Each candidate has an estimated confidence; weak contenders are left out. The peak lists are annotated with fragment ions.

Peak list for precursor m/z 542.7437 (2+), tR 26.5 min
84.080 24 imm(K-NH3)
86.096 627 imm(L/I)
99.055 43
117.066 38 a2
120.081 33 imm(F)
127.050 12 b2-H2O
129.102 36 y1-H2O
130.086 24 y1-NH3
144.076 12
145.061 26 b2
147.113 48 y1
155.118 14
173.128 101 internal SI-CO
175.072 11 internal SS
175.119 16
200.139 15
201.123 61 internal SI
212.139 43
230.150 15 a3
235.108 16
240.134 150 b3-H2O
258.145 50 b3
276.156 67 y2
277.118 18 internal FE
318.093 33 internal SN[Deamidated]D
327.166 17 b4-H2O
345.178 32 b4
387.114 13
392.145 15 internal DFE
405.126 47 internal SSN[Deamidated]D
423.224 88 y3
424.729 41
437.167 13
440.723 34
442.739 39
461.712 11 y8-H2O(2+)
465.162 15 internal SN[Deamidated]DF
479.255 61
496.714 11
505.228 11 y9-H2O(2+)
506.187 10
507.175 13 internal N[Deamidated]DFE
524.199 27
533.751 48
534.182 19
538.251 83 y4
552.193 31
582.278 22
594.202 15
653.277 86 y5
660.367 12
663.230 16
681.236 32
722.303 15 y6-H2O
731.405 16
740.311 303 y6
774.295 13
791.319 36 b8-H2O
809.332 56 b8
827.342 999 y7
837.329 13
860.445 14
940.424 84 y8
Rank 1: GSISSN[Deamidated]DFEK (prob. 0.99)
Modifications: deamidation on N6
Chemical formula: C45H69N11O20
Monoisotopic mass: 1083.4720 Da
Error: +0.7 ppm
Share of listed intensity explained: 83%
Bond coverage: 8 of 9
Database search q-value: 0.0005
Measured neutral mass: 1083.473 Da
Residues the ladder does not order: G1-S2

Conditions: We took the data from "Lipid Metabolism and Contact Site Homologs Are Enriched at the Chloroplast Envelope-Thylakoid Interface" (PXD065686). In terms of species, the sample is from Lathyrus oleraceus. Experimental condition: material: chloroplast membrane fraction; extract: sucrose gradient membrane fraction, in-gel tryptic digest. The enzyme used for digestion was trypsin. MS used: Orbitrap Eclipse.